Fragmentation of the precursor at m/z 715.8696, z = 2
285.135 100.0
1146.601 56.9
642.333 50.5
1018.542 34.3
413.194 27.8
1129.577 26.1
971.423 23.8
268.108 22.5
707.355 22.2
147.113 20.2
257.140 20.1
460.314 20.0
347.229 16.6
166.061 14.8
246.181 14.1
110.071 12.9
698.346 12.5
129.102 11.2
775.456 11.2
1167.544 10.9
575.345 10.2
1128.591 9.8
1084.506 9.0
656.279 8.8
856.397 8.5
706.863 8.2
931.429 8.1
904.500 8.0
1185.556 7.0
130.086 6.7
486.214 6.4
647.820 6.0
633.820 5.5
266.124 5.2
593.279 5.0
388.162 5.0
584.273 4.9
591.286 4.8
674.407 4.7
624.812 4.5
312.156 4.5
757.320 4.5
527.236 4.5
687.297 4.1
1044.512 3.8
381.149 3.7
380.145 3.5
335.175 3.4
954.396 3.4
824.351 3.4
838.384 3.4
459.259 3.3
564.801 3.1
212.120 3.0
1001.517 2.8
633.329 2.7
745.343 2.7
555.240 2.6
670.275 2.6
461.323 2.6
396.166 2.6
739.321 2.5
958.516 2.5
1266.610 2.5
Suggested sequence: FHQNETVDITVK
Probability correct: 99%
Close rivals: none found
Molecular formula: C63H99N17O21
Monoisotopic mass: 1429.7201 Da
Precursor mass error: +3.1 ppm
Matched intensity: 83%
Bonds covered: 11 of 11
Protein match: Glutamine cyclotransferase (Celly_2663, F0R9Y5)
Precursor neutral mass: 1429.725 Da
Ions assigned:
m/z 285.14: b2
m/z 1146.60: y10
m/z 642.33: y11²⁺
m/z 1018.54: y9
m/z 413.19: b3
m/z 1129.58: y10-NH3
m/z 971.42: b8
m/z 707.36: precursor-NH3²⁺
m/z 147.11: y1
m/z 257.14: a2
m/z 460.31: y4
m/z 347.23: y3
m/z 246.18: y2
m/z 110.07: H immonium
m/z 129.10: y1-H2O
m/z 775.46: y7
m/z 1167.54: b10-H2O
m/z 575.35: y5
m/z 1128.59: y10-H2O
m/z 1084.51: b9
m/z 656.28: b5
m/z 856.40: b7
m/z 706.86: precursor-H2O²⁺
m/z 904.50: y8
m/z 1185.56: b10
m/z 130.09: y1-NH3
m/z 486.21: b8²⁺
m/z 266.12: internal HQ
m/z 593.28: b10²⁺
m/z 584.27: b10-H2O²⁺
m/z 674.41: y6
m/z 757.32: b6
m/z 527.24: b4
m/z 954.40: b8-NH3
m/z 838.38: b7-H2O
m/z 564.80: y10-H2O²⁺
m/z 1001.52: y9-NH3
m/z 633.33: y11-H2O²⁺
m/z 396.17: b3-NH3
m/z 739.32: b6-H2O
m/z 1266.61: b11-H2O

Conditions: Species listed for the study: Cellulophaga lytica and Pseudosulfitobacter pseudonitzschiae. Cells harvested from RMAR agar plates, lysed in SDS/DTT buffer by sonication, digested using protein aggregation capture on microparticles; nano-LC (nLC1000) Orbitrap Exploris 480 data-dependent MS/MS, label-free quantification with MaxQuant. Experimental condition: material: cells from agar colonies; medium: RMAR agar (1.2% agar). Enzyme used for proteolysis: trypsin. MS2 spectra: HCD, acquired on Orbitrap Exploris 480.